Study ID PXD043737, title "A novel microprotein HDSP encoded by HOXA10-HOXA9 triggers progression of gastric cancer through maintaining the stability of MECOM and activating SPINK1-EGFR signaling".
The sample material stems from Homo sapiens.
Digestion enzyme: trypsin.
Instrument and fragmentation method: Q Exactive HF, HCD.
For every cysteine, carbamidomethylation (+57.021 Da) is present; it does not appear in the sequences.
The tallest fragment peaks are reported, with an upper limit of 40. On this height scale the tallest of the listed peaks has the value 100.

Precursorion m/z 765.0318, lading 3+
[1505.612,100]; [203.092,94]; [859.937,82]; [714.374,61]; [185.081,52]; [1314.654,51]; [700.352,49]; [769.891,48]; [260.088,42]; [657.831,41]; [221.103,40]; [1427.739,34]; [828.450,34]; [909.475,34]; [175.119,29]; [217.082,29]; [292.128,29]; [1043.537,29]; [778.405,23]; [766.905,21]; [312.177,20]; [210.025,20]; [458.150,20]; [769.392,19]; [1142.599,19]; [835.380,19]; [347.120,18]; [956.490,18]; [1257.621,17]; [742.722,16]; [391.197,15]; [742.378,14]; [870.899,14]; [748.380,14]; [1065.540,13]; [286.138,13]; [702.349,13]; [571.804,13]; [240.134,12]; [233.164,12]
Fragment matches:
175.119: y1 +R
312.177: y2 +H
700.352: y5 +TTW
828.450: y6 +K
1043.537: y8 +SQ
1142.599: y9 +V
571.804: y9^2+
1257.621: y10 +D
1314.654: y11 +G
657.831: y11^2+
1427.739: y12 +L
714.374: y12^2+
778.405: y13^2+ +Q
859.937: y14^2+ +Y
909.475: y15^2+ +V
260.088: b3 +SGD
347.120: b4 +S
769.392: y13-H2O^2+
769.891: y13-NH3^2+
458.150: b5-H2O
217.082: int SE
286.138: int LGD
292.128: int YQ
391.197: int VYQ
Likeliest peptide: SGDSEVYQLGDVSQKTTWHR
Reliability: confident, 99%
Elemental formula: C98H149N29O35; Monoisotopic mass: 2292.0771 Da; Precursor error: -1.5 ppm; Bonds covered: 14 of 19; Measured neutral mass: 2292.074 Da